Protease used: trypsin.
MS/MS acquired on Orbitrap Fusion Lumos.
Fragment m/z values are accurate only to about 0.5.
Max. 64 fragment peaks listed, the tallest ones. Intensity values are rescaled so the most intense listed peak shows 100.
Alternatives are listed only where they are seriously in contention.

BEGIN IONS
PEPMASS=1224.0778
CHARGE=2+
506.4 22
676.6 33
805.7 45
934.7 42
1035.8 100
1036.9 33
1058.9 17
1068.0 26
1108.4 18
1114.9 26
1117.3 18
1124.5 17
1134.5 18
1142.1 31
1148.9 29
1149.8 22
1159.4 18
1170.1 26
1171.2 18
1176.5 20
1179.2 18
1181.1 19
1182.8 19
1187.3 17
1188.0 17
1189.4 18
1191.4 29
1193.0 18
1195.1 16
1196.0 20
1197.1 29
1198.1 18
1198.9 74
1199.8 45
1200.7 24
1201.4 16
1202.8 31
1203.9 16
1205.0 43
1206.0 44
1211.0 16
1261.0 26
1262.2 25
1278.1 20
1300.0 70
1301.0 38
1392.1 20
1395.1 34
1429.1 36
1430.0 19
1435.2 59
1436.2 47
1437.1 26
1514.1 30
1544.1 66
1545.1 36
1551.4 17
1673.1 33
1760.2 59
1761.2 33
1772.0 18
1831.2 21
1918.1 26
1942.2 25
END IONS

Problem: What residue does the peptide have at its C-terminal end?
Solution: Arginine, written R.

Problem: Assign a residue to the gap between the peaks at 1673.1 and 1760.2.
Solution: The residue matching the gap of 87.1 is serine (S), residue mass 87.0.

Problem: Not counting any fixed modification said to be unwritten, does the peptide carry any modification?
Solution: Nope.

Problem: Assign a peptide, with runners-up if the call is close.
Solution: {"TLVSESASEDETYTEEGLALFR": "99%"}

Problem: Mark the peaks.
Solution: 506.4 -> y(4); 676.6 -> y(6) +GL; 805.7 -> y(7) +E; 934.7 -> y(8) +E; 1035.8 -> y(9) +T; 1198.9 -> y(10) +Y; 1300.0 -> y(11) +T; 1429.1 -> y(12) +E; 1544.1 -> y(13) +D; 1673.1 -> y(14) +E; 1760.2 -> y(15) +S; 1831.2 -> y(16) +A; 1918.1 -> y(17) +S; 1117.3 -> y(20)^2 +VSE; 1148.9 -> b(11); 1514.1 -> b(14) +TYT; 1772.0 -> b(16) +EE; 1942.2 -> b(18) +GL; 1058.9 -> y(19)-H2O^2; 1036.9 -> y(9) M+1; 1149.8 -> b(11) M+1; 1199.8 -> y(10) M+1; 1301.0 -> y(11) M+1; 1430.0 -> y(12) M+1; 1545.1 -> y(13) M+1; 1761.2 -> y(15) M+1

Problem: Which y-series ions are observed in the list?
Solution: y4, y6, y7, y8, y9, y10, y11, y12, y13, y14, y15, y16, y17 and y20.

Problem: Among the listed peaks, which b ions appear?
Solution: b11, b14, b16 and b18.

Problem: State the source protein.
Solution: HP domain-containing protein (SELMODRAFT_177604, D8S7L1), residues 504 to 525.

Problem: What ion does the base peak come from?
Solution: The peak at m/z 1035.8 is the ion y(9), which here means the last 9 residues (TEEGLALFR), charge 1+.